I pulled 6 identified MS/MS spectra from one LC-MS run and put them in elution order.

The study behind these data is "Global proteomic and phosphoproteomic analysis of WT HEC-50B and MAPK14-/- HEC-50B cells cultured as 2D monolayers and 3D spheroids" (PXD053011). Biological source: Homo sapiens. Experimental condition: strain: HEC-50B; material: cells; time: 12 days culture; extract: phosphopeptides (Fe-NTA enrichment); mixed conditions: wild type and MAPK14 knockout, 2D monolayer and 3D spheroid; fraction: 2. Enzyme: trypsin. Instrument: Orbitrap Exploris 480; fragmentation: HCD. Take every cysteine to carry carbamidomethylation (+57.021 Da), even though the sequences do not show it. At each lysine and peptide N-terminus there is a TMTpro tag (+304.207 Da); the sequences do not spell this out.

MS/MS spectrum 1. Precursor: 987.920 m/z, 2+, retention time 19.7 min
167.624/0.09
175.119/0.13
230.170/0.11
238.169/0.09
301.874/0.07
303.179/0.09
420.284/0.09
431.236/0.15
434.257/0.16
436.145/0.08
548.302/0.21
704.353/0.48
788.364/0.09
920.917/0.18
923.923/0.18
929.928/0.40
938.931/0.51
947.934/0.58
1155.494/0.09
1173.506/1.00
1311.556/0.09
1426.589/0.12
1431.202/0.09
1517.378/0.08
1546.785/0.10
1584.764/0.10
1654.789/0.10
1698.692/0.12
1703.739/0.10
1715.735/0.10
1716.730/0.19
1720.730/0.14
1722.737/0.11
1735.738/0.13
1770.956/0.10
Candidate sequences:
* ENSS[+79.9663]PCQGNGEQAGR 90%
* ENS[+79.9663]SPCQGNGEQAGR 10%
Order taken from the database: S3-S4, P5-Q7, G8-E11, A13-G14
Fragment matches, taking the likeliest candidate:
167.624/0.09 <?>
175.119/0.13 <y(1)+>
230.170/0.11 <?>
238.169/0.09 <?>
301.874/0.07 <?>
303.179/0.09 <y(3)+>
420.284/0.09 <?>
431.236/0.15 <y(4)+>
434.257/0.16 <b(1)+>
436.145/0.08 <?>
548.302/0.21 <b(2)+>
704.353/0.48 <b(4)-H3PO4+>
788.364/0.09 <y(8)+>
920.917/0.18 <?>
923.923/0.18 <?>
929.928/0.40 <?>
938.931/0.51 <precursor-H3PO4++>
947.934/0.58 <?>
1155.494/0.09 <y(11)-H2O+>
1173.506/1.00 <y(11)+>
1311.556/0.09 <?>
1426.589/0.12 <?>
1431.202/0.09 <?>
1517.378/0.08 <?>
1546.785/0.10 <?>
1584.764/0.10 <?>
1654.789/0.10 <?>
1698.692/0.12 <?>
1703.739/0.10 <?>
1715.735/0.10 <?>
1716.730/0.19 <?>
1720.730/0.14 <?>
1722.737/0.11 <?>
1735.738/0.13 <?>
1770.956/0.10 <?>

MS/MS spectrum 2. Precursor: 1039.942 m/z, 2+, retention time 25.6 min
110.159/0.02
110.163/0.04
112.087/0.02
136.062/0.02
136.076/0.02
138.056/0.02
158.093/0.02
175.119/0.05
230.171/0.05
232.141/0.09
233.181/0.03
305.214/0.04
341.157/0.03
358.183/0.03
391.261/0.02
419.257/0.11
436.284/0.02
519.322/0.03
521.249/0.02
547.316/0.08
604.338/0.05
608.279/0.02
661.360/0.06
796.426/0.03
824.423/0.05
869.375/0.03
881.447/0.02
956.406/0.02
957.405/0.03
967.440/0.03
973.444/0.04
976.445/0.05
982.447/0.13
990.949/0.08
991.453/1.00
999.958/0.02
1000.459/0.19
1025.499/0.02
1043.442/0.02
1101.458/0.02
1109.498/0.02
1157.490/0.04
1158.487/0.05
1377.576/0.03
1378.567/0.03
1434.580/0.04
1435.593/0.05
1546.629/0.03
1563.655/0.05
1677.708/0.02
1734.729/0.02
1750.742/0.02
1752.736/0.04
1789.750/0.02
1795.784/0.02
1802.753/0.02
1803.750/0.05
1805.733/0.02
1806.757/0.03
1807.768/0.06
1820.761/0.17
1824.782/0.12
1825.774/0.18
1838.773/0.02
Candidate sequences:
* NQGGYGGSSSSSSYGS[+79.9663]GR 95%
Order taken from the database: G7-S8, S9-S16
Fragment matches:
110.159/0.02 <?>
110.163/0.04 <?>
112.087/0.02 <imm R-NH3>
136.062/0.02 <?>
136.076/0.02 <imm Y>
138.056/0.02 <?>
158.093/0.02 <y(1)-NH3+>
175.119/0.05 <y(1)+>
230.171/0.05 <?>
232.141/0.09 <y(2)+>
233.181/0.03 <?>
305.214/0.04 <tag ion>
341.157/0.03 <?>
358.183/0.03 <y(4)-H3PO4+>
391.261/0.02 <a(1)+>
419.257/0.11 <b(1)+>
436.284/0.02 <?>
519.322/0.03 <a(2)+>
521.249/0.02 <y(5)-H3PO4+>
547.316/0.08 <b(2)+>
604.338/0.05 <b(3)+>
608.279/0.02 <y(6)-H3PO4+>
661.360/0.06 <b(4)+>
796.426/0.03 <a(5)+>
824.423/0.05 <b(5)+>
869.375/0.03 <y(9)-H3PO4+>
881.447/0.02 <b(6)+>
956.406/0.02 <y(10)-H3PO4+>
957.405/0.03 <y(10)-H3PO4+ isotope>
967.440/0.03 <?>
973.444/0.04 <?>
976.445/0.05 <?>
982.447/0.13 <?>
990.949/0.08 <precursor-H3PO4++>
991.453/1.00 <?>
999.958/0.02 <?>
1000.459/0.19 <?>
1025.499/0.02 <b(8)+>
1043.442/0.02 <y(11)-H3PO4+>
1101.458/0.02 <?>
1109.498/0.02 <?>
1157.490/0.04 <y(13)-H3PO4+>
1158.487/0.05 <y(13)-H3PO4+ isotope>
1377.576/0.03 <y(15)-H3PO4+>
1378.567/0.03 <y(15)-H3PO4+ isotope>
1434.580/0.04 <y(16)-H3PO4+>
1435.593/0.05 <y(16)-H3PO4+ isotope>
1546.629/0.03 <?>
1563.655/0.05 <?>
1677.708/0.02 <?>
1734.729/0.02 <?>
1750.742/0.02 <?>
1752.736/0.04 <?>
1789.750/0.02 <?>
1795.784/0.02 <?>
1802.753/0.02 <?>
1803.750/0.05 <?>
1805.733/0.02 <?>
1806.757/0.03 <?>
1807.768/0.06 <?>
1820.761/0.17 <?>
1824.782/0.12 <?>
1825.774/0.18 <?>
1838.773/0.02 <?>

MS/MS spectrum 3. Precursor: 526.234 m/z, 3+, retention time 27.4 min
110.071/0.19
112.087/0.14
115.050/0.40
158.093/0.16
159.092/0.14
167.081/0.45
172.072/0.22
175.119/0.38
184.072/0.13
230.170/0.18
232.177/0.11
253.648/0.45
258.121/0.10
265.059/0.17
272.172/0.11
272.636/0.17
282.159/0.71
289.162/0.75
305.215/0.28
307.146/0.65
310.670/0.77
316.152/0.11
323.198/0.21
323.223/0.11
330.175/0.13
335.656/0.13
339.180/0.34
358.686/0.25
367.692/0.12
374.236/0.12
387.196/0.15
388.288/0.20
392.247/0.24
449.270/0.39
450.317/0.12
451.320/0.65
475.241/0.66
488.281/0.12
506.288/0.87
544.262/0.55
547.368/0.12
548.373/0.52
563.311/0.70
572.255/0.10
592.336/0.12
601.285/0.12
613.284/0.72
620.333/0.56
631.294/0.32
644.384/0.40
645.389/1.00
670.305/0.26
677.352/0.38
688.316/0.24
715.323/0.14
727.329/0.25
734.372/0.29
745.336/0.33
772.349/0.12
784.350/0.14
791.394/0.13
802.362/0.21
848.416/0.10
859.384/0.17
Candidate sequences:
* SGGGGGGGGSS[+79.9663]WGGR 95%
Order taken from the database: S10-S11
Fragment matches:
110.071/0.19 <?>
112.087/0.14 <imm R-NH3>
115.050/0.40 <internal-GG>
158.093/0.16 <y(1)-NH3+>
159.092/0.14 <imm W>
167.081/0.45 <?>
172.072/0.22 <internal-GGG>
175.119/0.38 <y(1)+>
184.072/0.13 <?>
230.170/0.18 <?>
232.177/0.11 <?>
253.648/0.45 <?>
258.121/0.10 <?>
265.059/0.17 <?>
272.172/0.11 <?>
272.636/0.17 <y(5)-H3PO4++>
282.159/0.71 <?>
289.162/0.75 <y(3)+>
305.215/0.28 <tag ion>
307.146/0.65 <?>
310.670/0.77 <?>
316.152/0.11 <y(6)-H3PO4++>
323.198/0.21 <?>
323.223/0.11 <?>
330.175/0.13 <?>
335.656/0.13 <?>
339.180/0.34 <?>
358.686/0.25 <?>
367.692/0.12 <?>
374.236/0.12 <?>
387.196/0.15 <?>
388.288/0.20 <?>
392.247/0.24 <b(1)+>
449.270/0.39 <b(2)+>
450.317/0.12 <?>
451.320/0.65 <?>
475.241/0.66 <y(4)+>
488.281/0.12 <b(3)-H2O+>
506.288/0.87 <b(3)+>
544.262/0.55 <y(5)-H3PO4+>
547.368/0.12 <?>
548.373/0.52 <?>
563.311/0.70 <b(4)+>
572.255/0.10 <?>
592.336/0.12 <a(5)+>
601.285/0.12 <?>
613.284/0.72 <?>
620.333/0.56 <b(5)+>
631.294/0.32 <y(6)-H3PO4+>
644.384/0.40 <?>
645.389/1.00 <?>
670.305/0.26 <?>
677.352/0.38 <b(6)+>
688.316/0.24 <y(7)-H3PO4+>
715.323/0.14 <?>
727.329/0.25 <?>
734.372/0.29 <b(7)+>
745.336/0.33 <y(8)-H3PO4+>
772.349/0.12 <?>
784.350/0.14 <?>
791.394/0.13 <b(8)+>
802.362/0.21 <y(9)-H3PO4+>
848.416/0.10 <b(9)+>
859.384/0.17 <y(10)-H3PO4+>

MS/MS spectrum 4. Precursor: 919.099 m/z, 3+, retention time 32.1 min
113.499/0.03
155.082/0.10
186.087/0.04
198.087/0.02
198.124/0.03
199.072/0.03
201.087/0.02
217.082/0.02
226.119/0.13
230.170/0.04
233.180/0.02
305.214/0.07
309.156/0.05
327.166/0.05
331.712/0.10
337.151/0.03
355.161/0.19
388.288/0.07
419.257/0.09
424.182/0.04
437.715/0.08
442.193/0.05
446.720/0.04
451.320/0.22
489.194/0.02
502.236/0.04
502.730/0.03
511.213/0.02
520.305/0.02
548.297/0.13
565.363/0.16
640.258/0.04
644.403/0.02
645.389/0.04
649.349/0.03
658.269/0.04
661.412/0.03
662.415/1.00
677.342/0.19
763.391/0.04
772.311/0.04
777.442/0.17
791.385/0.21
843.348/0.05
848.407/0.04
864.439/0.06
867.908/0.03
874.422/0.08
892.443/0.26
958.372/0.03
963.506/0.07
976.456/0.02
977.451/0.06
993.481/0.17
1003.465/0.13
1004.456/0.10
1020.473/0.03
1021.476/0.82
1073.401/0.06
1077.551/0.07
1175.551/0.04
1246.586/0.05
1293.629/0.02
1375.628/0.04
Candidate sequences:
* NEENTEPGAESSENADDPNK 99%
Order taken from the database: T5-E6, P7-G8, S12-E13, A15-D16
Fragment matches:
113.499/0.03 <?>
155.082/0.10 <internal-PG>
186.087/0.04 <internal-NA>
198.087/0.02 <?>
198.124/0.03 <?>
199.072/0.03 <internal-ES-H2O>
201.087/0.02 <internal-AE>
217.082/0.02 <internal-ES>
226.119/0.13 <internal-PGA>
230.170/0.04 <?>
233.180/0.02 <?>
305.214/0.07 <tag ion>
309.156/0.05 <?>
327.166/0.05 <?>
331.712/0.10 <y(3)++>
337.151/0.03 <?>
355.161/0.19 <internal-EPGA>
388.288/0.07 <?>
419.257/0.09 <b(1)+>
424.182/0.04 <?>
437.715/0.08 <?>
442.193/0.05 <internal-NTEP>
446.720/0.04 <?>
451.320/0.22 <y(1)+>
489.194/0.02 <?>
502.236/0.04 <?>
502.730/0.03 <?>
511.213/0.02 <?>
520.305/0.02 <a(2)+>
548.297/0.13 <b(2)+>
565.363/0.16 <y(2)+>
640.258/0.04 <?>
644.403/0.02 <y(3)-H2O+>
645.389/0.04 <y(3)-NH3+>
649.349/0.03 <a(3)+>
658.269/0.04 <?>
661.412/0.03 <?>
662.415/1.00 <y(3)+>
677.342/0.19 <b(3)+>
763.391/0.04 <a(4)+>
772.311/0.04 <?>
777.442/0.17 <y(4)+>
791.385/0.21 <b(4)+>
843.348/0.05 <?>
848.407/0.04 <?>
864.439/0.06 <?>
867.908/0.03 <y(14)++>
874.422/0.08 <b(5)-H2O+>
892.443/0.26 <?>
958.372/0.03 <?>
963.506/0.07 <y(6)+>
976.456/0.02 <?>
977.451/0.06 <?>
993.481/0.17 <a(6)+>
1003.465/0.13 <b(6)-H2O+>
1004.456/0.10 <b(6)-NH3+>
1020.473/0.03 <?>
1021.476/0.82 <b(6)+>
1073.401/0.06 <?>
1077.551/0.07 <y(7)+>
1175.551/0.04 <b(8)+>
1246.586/0.05 <b(9)+>
1293.629/0.02 <y(9)+>
1375.628/0.04 <b(10)+>

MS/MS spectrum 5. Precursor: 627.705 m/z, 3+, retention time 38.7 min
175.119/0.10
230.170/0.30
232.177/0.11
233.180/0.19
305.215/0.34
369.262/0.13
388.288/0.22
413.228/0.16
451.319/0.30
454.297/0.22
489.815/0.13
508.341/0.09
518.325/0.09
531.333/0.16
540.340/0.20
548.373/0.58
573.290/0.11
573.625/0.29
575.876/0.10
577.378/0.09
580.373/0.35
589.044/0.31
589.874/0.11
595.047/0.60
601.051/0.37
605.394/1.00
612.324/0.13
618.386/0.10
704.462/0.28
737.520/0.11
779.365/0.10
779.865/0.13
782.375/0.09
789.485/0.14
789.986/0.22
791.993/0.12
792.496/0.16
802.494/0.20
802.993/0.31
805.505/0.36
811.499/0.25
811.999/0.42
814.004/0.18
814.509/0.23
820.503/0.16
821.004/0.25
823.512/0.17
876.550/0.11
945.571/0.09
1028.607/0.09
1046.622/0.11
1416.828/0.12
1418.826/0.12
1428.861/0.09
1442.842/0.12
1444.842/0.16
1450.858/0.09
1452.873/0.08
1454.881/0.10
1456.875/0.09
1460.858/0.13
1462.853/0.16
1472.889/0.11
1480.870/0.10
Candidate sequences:
* KTS[+79.9663]ATVGPK 95%
Order taken from the database: T2-S3
Fragment matches:
175.119/0.10 <?>
230.170/0.30 <?>
232.177/0.11 <?>
233.180/0.19 <?>
305.215/0.34 <tag ion>
369.262/0.13 <b(1)++>
388.288/0.22 <?>
413.228/0.16 <?>
451.319/0.30 <y(1)+>
454.297/0.22 <b(3)-H3PO4++>
489.815/0.13 <b(4)-H3PO4++>
508.341/0.09 <?>
518.325/0.09 <?>
531.333/0.16 <?>
540.340/0.20 <b(5)-H3PO4++>
548.373/0.58 <y(2)+>
573.290/0.11 <?>
573.625/0.29 <?>
575.876/0.10 <?>
577.378/0.09 <?>
580.373/0.35 <?>
589.044/0.31 <?>
589.874/0.11 <b(6)-H3PO4++>
595.047/0.60 <precursor-H3PO4+++>
601.051/0.37 <?>
605.394/1.00 <y(3)+>
612.324/0.13 <?>
618.386/0.10 <b(7)-H3PO4++>
704.462/0.28 <y(4)+>
737.520/0.11 <b(1)+>
779.365/0.10 <?>
779.865/0.13 <?>
782.375/0.09 <?>
789.485/0.14 <?>
789.986/0.22 <?>
791.993/0.12 <?>
792.496/0.16 <?>
802.494/0.20 <?>
802.993/0.31 <?>
805.505/0.36 <y(5)+>
811.499/0.25 <?>
811.999/0.42 <?>
814.004/0.18 <?>
814.509/0.23 <?>
820.503/0.16 <?>
821.004/0.25 <?>
823.512/0.17 <?>
876.550/0.11 <y(6)+>
945.571/0.09 <y(7)-H3PO4+>
1028.607/0.09 <?>
1046.622/0.11 <y(8)-H3PO4+>
1416.828/0.12 <?>
1418.826/0.12 <?>
1428.861/0.09 <?>
1442.842/0.12 <?>
1444.842/0.16 <?>
1450.858/0.09 <?>
1452.873/0.08 <?>
1454.881/0.10 <?>
1456.875/0.09 <?>
1460.858/0.13 <?>
1462.853/0.16 <?>
1472.889/0.11 <?>
1480.870/0.10 <?>

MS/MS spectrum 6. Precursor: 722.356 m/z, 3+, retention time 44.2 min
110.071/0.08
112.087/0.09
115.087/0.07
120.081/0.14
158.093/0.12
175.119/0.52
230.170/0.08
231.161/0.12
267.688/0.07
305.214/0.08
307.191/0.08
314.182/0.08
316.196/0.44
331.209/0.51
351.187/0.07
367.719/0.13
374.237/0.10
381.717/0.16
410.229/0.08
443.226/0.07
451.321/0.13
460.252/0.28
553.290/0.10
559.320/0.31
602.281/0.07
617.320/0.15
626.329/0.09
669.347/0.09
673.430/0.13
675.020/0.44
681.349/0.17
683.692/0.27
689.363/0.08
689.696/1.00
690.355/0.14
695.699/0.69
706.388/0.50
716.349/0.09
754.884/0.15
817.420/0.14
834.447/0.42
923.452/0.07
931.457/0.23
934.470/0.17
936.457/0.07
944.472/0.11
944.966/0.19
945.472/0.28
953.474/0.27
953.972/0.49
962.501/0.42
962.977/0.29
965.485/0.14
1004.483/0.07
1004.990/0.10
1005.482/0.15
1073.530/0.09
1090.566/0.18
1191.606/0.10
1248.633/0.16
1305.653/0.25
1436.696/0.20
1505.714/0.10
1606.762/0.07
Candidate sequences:
* RTS[+79.9663]MGGTQQQFVEGVR 95%
Order taken from the database: T2-S3, G14-V15
Fragment matches:
110.071/0.08 <?>
112.087/0.09 <imm R-NH3>
115.087/0.07 <?>
120.081/0.14 <imm F>
158.093/0.12 <y(1)-NH3+>
175.119/0.52 <y(1)+>
230.170/0.08 <?>
231.161/0.12 <b(1)++>
267.688/0.07 <?>
305.214/0.08 <tag ion>
307.191/0.08 <?>
314.182/0.08 <y(3)-NH3+>
316.196/0.44 <b(3)-H3PO4++>
331.209/0.51 <y(3)+>
351.187/0.07 <?>
367.719/0.13 <?>
374.237/0.10 <?>
381.717/0.16 <b(4)-H3PO4++>
410.229/0.08 <b(5)-H3PO4++>
443.226/0.07 <y(4)-NH3+>
451.321/0.13 <?>
460.252/0.28 <y(4)+>
553.290/0.10 <b(8)-H3PO4++>
559.320/0.31 <y(5)+>
602.281/0.07 <b(8)++>
617.320/0.15 <b(9)-H3PO4++>
626.329/0.09 <?>
669.347/0.09 <?>
673.430/0.13 <?>
675.020/0.44 <?>
681.349/0.17 <b(10)-H3PO4++>
683.692/0.27 <?>
689.363/0.08 <y(6)-NH3+>
689.696/1.00 <precursor-H3PO4+++>
690.355/0.14 <?>
695.699/0.69 <?>
706.388/0.50 <y(6)+>
716.349/0.09 <precursor-H2O+++>
754.884/0.15 <b(11)-H3PO4++>
817.420/0.14 <y(7)-NH3+>
834.447/0.42 <y(7)+>
923.452/0.07 <?>
931.457/0.23 <?>
934.470/0.17 <?>
936.457/0.07 <?>
944.472/0.11 <?>
944.966/0.19 <?>
945.472/0.28 <y(8)-NH3+>
953.474/0.27 <?>
953.972/0.49 <?>
962.501/0.42 <y(8)+>
962.977/0.29 <?>
965.485/0.14 <?>
1004.483/0.07 <?>
1004.990/0.10 <?>
1005.482/0.15 <?>
1073.530/0.09 <y(9)-NH3+>
1090.566/0.18 <y(9)+>
1191.606/0.10 <y(10)+>
1248.633/0.16 <y(11)+>
1305.653/0.25 <y(12)+>
1436.696/0.20 <y(13)+>
1505.714/0.10 <y(14)-H3PO4+>
1606.762/0.07 <?>